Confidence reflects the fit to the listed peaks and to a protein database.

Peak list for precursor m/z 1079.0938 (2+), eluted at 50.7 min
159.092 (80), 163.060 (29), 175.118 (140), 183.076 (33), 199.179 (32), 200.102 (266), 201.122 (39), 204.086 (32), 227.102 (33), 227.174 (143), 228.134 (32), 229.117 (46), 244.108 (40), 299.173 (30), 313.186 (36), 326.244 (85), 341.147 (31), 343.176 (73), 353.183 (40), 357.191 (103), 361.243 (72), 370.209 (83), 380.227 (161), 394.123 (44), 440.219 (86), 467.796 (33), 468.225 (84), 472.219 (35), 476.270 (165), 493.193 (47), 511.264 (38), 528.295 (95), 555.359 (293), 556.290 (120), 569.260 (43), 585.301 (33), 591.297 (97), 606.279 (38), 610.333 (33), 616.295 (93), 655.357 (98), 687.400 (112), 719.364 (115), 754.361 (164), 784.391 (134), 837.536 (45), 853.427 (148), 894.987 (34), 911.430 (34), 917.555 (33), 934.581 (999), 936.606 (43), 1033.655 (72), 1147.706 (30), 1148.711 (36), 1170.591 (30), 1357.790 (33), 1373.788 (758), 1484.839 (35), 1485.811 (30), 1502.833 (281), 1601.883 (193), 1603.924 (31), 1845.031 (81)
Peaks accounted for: y1 175.118; y5 555.359; y8 837.536; y9 934.581; y10 1033.655; y11 1147.706; y13 1373.788; y13^2 687.400; y14 1502.833; y15 1601.883; y17 1845.031; b2 200.102; b3 313.186; b4 370.209; b5 556.290; b6 655.357; b7 784.391; y9-NH3 917.555; y14-H2O 1484.839; y14-NH3 1485.811; b2-NH3 183.076; b4-NH3 353.183; a5 528.295; internal LL-CO 199.179; internal VE-CO 201.122; internal EP 227.102; internal LL 227.174; internal VE 229.117; internal GW 244.108; internal QIG 299.173; internal PEN 341.147; internal GWV 343.176; internal IGW 357.191; internal PPGK 380.227; internal GWVE 472.219; immonium W 159.092; y11 isotope 1148.711
Candidate peptides:
1) AQIGWVEPENVPPGKPGLLR: 99%
Modifications: none; Mass error: -0.5 ppm; Explained intensity: 74%; Backbone bonds with an ion: 12 of 19; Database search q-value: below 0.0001; From protein: Protein fucoxanthin chlorophyll a/c protein (Lhcx2, B7FR60); Position in protein: 123-142; Protein's organism: Phaeodactylum tricornutum; Order taken from the database: A1-Q2, P8-E9, P13-K15, P16-L19

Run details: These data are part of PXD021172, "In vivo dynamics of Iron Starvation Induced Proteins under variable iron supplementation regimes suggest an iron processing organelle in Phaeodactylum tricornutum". Origin (species): Phaeodactylum tricornutum. Experimental condition: material: cells. Proteins were cut into peptides with trypsin. What were the spectra measured on? Q Exactive Plus.